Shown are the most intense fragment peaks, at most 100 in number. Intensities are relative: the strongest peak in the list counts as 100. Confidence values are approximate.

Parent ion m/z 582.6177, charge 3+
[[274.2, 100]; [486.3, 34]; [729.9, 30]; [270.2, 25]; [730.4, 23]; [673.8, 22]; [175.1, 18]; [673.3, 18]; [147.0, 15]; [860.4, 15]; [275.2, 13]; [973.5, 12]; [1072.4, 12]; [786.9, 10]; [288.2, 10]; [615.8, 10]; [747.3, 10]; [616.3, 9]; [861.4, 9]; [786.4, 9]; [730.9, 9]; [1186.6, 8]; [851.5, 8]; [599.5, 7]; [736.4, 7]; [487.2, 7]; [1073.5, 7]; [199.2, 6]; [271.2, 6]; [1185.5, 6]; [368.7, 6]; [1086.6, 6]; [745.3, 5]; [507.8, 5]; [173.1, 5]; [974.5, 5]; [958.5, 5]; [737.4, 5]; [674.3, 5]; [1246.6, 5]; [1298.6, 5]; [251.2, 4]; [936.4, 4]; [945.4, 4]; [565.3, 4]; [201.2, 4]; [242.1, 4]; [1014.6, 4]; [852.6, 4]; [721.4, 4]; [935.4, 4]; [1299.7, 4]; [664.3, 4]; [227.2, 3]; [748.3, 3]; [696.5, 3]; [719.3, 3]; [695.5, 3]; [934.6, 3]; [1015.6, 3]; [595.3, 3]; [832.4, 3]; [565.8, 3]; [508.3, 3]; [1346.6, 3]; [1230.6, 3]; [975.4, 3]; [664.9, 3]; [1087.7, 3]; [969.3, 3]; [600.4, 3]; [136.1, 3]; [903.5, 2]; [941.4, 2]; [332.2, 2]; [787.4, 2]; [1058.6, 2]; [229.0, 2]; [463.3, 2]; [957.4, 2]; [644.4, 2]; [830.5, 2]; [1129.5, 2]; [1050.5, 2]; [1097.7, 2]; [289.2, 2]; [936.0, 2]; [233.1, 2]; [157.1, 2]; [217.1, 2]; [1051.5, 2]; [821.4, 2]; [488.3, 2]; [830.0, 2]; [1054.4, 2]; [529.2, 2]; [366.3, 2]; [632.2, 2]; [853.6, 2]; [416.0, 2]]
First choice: SSLLDTDYDHIPDVR
Confidence: firm, 99%
Modifications: none
Chemical formula: C75H116N20O28
Monoisotopic mass: 1744.8268 Da
Share of listed intensity explained: 45%
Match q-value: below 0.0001
From protein: Thrombospondin type 3 repeat (Nmar_1526, A9A4W8)
Species: Nitrosopumilus maritimus
Peak annotations: 274.2 is y2 | 486.3 is y4 | 729.9 is y12^2 | 270.2 is b3-H2O | 175.1 is b2 or y1 | 673.3 is y11^2 | 147.0 is a2 | 288.2 is b3 | 615.8 is y10^2 | 786.4 is y13^2 or b14^2 | 851.5 is y7 | 736.4 is y6 | 487.2 is y4 M+1 | 507.8 is y8^2 | 1014.6 is y8 | 852.6 is y7 M+1 | 1015.6 is y8 M+1 | 1230.6 is y10 | 136.1 is imm Y

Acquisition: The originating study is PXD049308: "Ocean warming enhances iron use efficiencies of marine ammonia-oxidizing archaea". Sample source (organism): Nitrosopumilus maritimus SCM1. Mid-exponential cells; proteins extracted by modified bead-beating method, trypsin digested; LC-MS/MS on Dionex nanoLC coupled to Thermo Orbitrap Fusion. Enzymatic digestion was performed using trypsin. The peptides were measured on Orbitrap Fusion. MS2 resolution: low (0.5 m/z tolerance).